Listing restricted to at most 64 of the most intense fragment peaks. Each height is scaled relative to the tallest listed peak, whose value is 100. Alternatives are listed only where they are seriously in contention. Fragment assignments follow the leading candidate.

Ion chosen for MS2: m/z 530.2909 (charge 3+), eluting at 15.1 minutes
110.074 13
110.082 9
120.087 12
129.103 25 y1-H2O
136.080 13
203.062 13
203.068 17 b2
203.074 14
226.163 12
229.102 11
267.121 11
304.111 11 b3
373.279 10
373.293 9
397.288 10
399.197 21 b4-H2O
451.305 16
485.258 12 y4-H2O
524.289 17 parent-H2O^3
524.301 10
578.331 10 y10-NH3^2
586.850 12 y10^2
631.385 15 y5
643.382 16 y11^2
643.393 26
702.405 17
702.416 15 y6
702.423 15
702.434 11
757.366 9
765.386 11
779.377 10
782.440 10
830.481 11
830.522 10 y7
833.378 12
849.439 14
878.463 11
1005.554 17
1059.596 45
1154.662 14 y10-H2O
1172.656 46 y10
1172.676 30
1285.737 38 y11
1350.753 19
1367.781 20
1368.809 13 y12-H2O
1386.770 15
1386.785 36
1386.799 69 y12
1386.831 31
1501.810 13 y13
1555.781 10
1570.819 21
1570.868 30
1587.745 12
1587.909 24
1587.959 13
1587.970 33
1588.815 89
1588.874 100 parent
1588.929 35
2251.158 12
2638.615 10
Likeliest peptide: SDTIENVKAKIQDK (prob. 0.99)
Modified residues: none; Chemical formula: C67H117N19O25; Monoisotopic mass: 1587.8468 Da; Explained intensity: 36%; Bonds covered: 7 of 13; Residues whose order the peaks leave open: E5-V7, K10-K14

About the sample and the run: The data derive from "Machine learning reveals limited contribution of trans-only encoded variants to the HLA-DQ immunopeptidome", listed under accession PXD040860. This one is from Homo sapiens. Sample details: run type: fraction series; strain: IHW09100; material: HLA-homozygous B lymphoblastoid cells; medium: RPMI with 15% fetal bovine serum and sodium pyruvate; extract: HLA-DQ-bound peptides (SPVL3 antibody affinity eluate); fraction: RP-HPLC fraction 19. Digestion enzyme: none used. Note that the instrument was TripleTOF 5600.